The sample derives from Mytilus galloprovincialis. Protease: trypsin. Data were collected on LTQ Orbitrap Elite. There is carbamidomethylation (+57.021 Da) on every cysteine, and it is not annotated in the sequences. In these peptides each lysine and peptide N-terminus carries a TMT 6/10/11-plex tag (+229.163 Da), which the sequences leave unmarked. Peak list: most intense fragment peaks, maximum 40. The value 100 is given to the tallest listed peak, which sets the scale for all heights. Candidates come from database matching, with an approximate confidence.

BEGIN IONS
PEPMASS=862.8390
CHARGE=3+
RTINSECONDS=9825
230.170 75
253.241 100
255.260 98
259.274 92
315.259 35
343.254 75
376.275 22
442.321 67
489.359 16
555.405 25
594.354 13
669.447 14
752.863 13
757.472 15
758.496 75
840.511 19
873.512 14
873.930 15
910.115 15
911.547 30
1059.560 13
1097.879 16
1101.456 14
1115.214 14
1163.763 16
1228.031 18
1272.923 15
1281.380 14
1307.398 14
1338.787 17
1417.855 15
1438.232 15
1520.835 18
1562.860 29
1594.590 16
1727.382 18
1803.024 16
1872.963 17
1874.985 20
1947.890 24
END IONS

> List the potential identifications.
LVINGNAITVFGERDPTAIK (confidence 0.99)

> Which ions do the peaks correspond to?
whole tag (230.170) | a1+ (315.259) | b1+ (343.254) | y1+ (376.275) | b2+ (442.321) | y2+ (489.359) | b3+ (555.405) | b4+ (669.447) | y5+ (758.496) | b6+ (840.511) | b7+ (911.547) | y12+ (1562.860)

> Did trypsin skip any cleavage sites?
1 found, after R14.

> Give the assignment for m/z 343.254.
The peak at m/z 343.254 comes from b1+, that is, the first residue (L), charge 1+.

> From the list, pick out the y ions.
y1, y2, y5 and y12.